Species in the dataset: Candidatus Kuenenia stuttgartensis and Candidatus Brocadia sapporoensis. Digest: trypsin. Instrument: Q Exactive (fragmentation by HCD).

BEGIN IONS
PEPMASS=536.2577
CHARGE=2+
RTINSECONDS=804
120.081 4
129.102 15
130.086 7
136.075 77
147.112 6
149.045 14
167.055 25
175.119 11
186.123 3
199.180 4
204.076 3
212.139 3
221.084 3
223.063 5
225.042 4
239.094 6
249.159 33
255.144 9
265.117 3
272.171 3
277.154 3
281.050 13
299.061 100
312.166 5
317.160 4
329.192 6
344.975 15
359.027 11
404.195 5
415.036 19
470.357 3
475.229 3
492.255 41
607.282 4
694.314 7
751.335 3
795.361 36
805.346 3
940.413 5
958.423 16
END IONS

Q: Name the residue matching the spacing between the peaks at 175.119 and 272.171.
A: The residue mass of proline (P) is 97.053, which matches the gap of 97.052.

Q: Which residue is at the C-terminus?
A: Arginine, symbol R.

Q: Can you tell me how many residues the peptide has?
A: 9 residues in total.

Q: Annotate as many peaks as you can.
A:
y1 +R	175.119
y2 +P	272.171
y3 +G	329.192
y4 +Y	492.255
y5 +D	607.282
y6 +S	694.314
y7 +T	795.361
y8 +Y	958.423
b2 +IY	277.154
y2-NH3	255.144
y3-NH3	312.166
y4-NH3	475.229
y8-H2O	940.413
a2	249.159
int(YT)	265.117
imm Y	136.075

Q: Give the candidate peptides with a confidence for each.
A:
- IYTSDYGPR (99%)

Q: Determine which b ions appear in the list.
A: b2.

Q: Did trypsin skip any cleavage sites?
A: Missed cleavages: none.